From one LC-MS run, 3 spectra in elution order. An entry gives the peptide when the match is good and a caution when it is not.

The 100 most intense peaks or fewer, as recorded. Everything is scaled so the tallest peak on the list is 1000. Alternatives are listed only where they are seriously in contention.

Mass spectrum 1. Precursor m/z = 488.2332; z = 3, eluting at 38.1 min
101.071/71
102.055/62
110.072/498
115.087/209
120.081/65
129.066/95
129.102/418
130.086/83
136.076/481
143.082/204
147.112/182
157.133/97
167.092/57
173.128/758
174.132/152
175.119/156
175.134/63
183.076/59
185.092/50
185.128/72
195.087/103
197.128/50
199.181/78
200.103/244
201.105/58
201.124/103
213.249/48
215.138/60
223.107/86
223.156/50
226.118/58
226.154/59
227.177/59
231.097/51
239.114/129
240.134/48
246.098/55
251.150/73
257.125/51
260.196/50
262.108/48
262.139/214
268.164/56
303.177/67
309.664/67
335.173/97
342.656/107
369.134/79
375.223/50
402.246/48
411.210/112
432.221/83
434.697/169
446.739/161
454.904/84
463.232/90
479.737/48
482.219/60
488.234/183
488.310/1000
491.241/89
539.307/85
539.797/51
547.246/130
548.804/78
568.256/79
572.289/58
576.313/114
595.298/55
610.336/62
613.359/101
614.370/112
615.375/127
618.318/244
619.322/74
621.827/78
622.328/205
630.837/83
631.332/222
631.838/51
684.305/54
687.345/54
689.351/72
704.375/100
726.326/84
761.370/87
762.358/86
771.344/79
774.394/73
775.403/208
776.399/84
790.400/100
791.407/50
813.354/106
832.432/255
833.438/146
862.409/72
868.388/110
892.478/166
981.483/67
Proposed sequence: GC(+71.04)HILPSHDEGAR
Certainty: 0.70
Alternative assignments: none of these (0.30)
Measured neutral mass: 1461.678 Da
Ions assigned: 102.06 (immonium E), 110.07 (immonium H), 175.12 (y1), 303.18 (y3), 342.66 (y6 2+), 369.13 (b3), 411.21 (y11 3+), 432.22 (y4), 434.70 (y8 2+), 482.22 (b4), 488.23 (p 3+), 491.24 (y9 2+), 547.25 (y5), 595.30 (b5), 684.31 (y6), 761.37 (b7-H2O), 771.34 (y7), 868.39 (y8), 981.48 (y9)

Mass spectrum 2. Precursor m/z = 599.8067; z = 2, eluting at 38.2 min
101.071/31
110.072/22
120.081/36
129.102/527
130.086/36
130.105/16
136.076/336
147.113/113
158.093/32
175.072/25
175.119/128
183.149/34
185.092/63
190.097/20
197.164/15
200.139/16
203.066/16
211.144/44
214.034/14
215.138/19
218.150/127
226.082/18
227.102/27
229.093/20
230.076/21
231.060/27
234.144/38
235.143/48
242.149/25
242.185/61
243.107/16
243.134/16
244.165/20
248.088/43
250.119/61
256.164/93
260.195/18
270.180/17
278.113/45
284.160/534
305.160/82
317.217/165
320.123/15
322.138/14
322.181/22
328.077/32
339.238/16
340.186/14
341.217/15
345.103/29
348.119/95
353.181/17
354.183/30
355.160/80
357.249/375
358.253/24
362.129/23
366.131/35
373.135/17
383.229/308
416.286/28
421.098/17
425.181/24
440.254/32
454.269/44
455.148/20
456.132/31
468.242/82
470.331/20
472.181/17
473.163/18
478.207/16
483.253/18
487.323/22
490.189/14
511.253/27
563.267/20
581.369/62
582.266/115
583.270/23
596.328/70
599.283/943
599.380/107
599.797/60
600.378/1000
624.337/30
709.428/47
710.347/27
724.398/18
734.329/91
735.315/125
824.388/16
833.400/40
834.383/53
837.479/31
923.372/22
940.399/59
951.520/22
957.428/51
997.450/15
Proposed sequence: IKPEGAIQNND
Certainty: 0.85
Alternative assignments: none of these (0.15)
Intensity explained: 8% | Bond coverage: 6 of 10 | Measured neutral mass: 1197.599 Da | Cleavage: one end was not made by the enzyme
Ions assigned: 101.07 (immonium Q), 230.08 (y2-H2O), 231.06 (y2-NH3), 242.19 (b2), 248.09 (y2), 339.24 (b3), 345.10 (y3-NH3), 362.13 (y3), 472.18 (y4-H2O), 473.16 (y4-NH3), 490.19 (y4), 596.33 (b6), 709.43 (b7), 837.48 (b8), 940.40 (y9-NH3), 951.52 (b9), 957.43 (y9)

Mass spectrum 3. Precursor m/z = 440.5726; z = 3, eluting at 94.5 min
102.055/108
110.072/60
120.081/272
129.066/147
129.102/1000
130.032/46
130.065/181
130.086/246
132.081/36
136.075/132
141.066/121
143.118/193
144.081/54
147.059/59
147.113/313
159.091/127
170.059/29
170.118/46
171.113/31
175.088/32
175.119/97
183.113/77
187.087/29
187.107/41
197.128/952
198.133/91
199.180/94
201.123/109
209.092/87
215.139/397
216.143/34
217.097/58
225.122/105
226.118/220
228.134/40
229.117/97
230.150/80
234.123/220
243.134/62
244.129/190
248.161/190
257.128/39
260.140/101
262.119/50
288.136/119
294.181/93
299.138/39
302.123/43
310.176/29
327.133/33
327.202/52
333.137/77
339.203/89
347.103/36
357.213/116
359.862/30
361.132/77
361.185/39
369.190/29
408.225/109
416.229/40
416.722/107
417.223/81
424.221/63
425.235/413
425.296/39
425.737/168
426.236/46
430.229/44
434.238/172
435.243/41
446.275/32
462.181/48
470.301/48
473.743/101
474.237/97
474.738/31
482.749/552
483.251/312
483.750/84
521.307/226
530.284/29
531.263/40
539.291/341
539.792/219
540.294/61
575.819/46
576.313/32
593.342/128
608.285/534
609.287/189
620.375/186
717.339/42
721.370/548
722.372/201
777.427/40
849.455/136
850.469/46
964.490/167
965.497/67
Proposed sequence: ELLDKIC(+71.04)WTK
Certainty: 0.75
Alternative assignments: none of these (0.25)
Measured neutral mass: 1318.696 Da
Ions assigned: 102.06 (a1), 129.10 (y1-H2O), 130.09 (y1-NH3), 147.11 (y1), 159.09 (immonium W), 201.12 (int LD-CO), 215.14 (a2), 216.14 (a2 iso1), 225.12 (b2-H2O), 229.12 (int LD), 230.15 (y2-H2O), 243.13 (b2), 244.13 (int DK), 248.16 (y2), 260.14 (int IC(+71.04)-CO), 288.14 (int IC(+71.04)), 333.14 (int C(+71.04)W-CO), 357.21 (int LDK), 359.86 (y8 3+), 361.13 (int C(+71.04)W), 361.19 (y5 2+), 416.23 (y3-H2O), 416.72 (y6-NH3 2+), 417.22 (y6-NH3 2+ iso1), 425.24 (y6 2+), 425.74 (y6 2+ iso1), 426.24 (y6 2+ iso2), 434.24 (y3), 435.24 (y3 iso1), 462.18 (int C(+71.04)WT), 473.74 (y7-H2O 2+), 474.24 (y7-NH3 2+), 474.74 (y7-NH3 2+ iso1), 482.75 (y7 2+), 483.25 (y7 2+ iso1), 483.75 (y7 2+ iso2), 530.28 (y8-H2O 2+), 539.29 (y8 2+), 539.79 (y8 2+ iso1), 540.29 (y8 2+ iso2), 608.29 (y4), 609.29 (y4 iso1), 721.37 (y5), 722.37 (y5 iso1), 964.49 (y7), 965.50 (y7 iso1)

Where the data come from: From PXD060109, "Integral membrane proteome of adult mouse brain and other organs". Organism(s): Mus musculus. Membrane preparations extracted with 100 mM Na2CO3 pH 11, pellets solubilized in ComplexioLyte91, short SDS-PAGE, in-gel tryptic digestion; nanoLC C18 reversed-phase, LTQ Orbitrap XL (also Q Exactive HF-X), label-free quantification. Sample details: genotype: wild type; material: intestine; extract: integral membrane fraction (carbonate-extracted); time: adult. enzyme=trypsin.